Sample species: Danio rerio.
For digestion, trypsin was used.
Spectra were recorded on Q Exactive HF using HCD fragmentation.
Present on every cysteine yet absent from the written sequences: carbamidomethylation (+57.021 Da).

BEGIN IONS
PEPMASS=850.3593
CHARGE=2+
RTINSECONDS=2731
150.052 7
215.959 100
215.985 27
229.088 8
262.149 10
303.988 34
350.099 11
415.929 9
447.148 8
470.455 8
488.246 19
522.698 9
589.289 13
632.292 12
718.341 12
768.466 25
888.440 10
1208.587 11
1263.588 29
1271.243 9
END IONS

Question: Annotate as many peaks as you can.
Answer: 262.149 y2 +SR; 488.246 y4 +PE; 589.289 y5 +T; 718.341 y6 +E; 888.440 y8 +GL; 1263.588 y11 +PYD; 632.292 y11^2+; 350.099 b3 +DSM[Oxidation]

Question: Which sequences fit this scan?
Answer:
1. DSM[Oxidation]SPYDGLETPESR, 0.99

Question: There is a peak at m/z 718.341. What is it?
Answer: That peak, m/z 718.341, is y6: the last 6 residues (ETPESR), charge 1+.

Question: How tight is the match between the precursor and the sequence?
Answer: From the calculated m/z, 850.3594, an error of -0.1 ppm follows.

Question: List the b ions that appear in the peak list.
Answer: b3.

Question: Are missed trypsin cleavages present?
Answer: None present.